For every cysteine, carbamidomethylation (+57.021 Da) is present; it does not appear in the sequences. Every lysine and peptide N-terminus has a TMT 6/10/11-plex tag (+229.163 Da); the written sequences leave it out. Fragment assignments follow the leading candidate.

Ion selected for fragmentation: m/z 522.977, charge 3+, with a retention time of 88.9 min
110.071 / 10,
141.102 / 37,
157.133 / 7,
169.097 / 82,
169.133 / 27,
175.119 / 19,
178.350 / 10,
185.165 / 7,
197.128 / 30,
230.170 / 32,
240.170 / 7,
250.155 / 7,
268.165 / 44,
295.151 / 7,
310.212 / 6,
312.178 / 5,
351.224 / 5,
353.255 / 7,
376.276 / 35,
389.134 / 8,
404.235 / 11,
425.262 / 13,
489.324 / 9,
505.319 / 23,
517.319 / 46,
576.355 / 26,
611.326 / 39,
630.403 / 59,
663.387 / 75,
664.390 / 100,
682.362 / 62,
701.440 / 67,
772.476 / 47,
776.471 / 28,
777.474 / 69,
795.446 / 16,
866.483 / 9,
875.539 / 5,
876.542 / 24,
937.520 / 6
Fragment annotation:
m/z 110.071: immonium H
m/z 175.119: y1
m/z 230.170: whole tag
m/z 295.151: y2-NH3
m/z 312.178: y2
m/z 404.235: b2
m/z 425.262: y3
m/z 489.324: a3
m/z 517.319: b3
m/z 611.326: y5
m/z 630.403: b4
m/z 682.362: y6
m/z 701.440: b5
m/z 772.476: b6
m/z 795.446: y7
m/z 866.483: y8
m/z 937.520: y9
First choice: SSLLAAIAGELHR
Reliability: 99%
Chemical formula: C66[13C]4H120N19[15N]O20; Measured neutral mass: 1565.909 Da; Residues the ladder does not order: S1-S2, G9-E10

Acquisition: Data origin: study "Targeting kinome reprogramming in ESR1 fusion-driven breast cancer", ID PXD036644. Species in the dataset: Homo sapiens and Mus musculus. The study profiles proteome, phosphoproteome and enriched kinome of estrogen receptor-positive breast cancer patient-derived xenograft tumors, including ESR1 fusion-driven models, to find kinase reprogramming that could be targeted. Tumors were compared in multiplexed TMT experiments with deep fractionation and by targeted kinobead assays. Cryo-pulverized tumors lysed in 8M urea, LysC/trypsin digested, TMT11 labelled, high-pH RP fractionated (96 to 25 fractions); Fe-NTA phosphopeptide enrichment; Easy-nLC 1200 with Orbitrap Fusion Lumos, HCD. Recorded for this sample: material: patient-derived xenograft tumor; clinical group: ER-positive breast cancer; fraction: 05. The proteins were cleaved with trypsin. MS2 fragmentation method: HCD.